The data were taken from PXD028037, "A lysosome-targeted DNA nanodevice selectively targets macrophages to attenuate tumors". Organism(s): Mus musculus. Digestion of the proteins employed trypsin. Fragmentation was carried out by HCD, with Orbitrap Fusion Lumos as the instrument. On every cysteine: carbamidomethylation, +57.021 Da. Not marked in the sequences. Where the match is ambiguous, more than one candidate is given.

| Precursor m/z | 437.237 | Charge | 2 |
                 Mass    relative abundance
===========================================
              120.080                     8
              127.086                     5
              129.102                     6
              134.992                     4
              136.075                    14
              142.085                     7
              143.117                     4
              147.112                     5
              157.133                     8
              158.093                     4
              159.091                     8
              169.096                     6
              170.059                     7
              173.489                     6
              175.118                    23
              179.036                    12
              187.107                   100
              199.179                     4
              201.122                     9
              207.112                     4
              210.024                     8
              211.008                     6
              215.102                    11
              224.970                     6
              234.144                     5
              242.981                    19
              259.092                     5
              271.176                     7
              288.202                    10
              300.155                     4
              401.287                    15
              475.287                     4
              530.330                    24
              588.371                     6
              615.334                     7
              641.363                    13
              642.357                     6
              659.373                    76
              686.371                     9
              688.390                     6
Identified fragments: y1-17 at 158.093, y1 at 175.118, a2 at 187.107, b2 at 215.102, int(EE) at 259.092, y2-17 at 271.176, y2 at 288.202, y3 at 401.287, y4 at 530.330, y5-18 at 641.363, y5 at 659.373
Likeliest peptide: DVEELLR
Confidence in the match: 0.99
Not ruled out: n/a
Mods: none | Chemical formula: C37H64N10O14 | Calculated mass: 872.4603 Da | Share of listed intensity explained: 59% | Bonds covered: 5 of 6 | Protein match: Proline-serine-threonine phosphatase-interacting protein 1 (Pstpip1, P97814) | Taxon: Mus musculus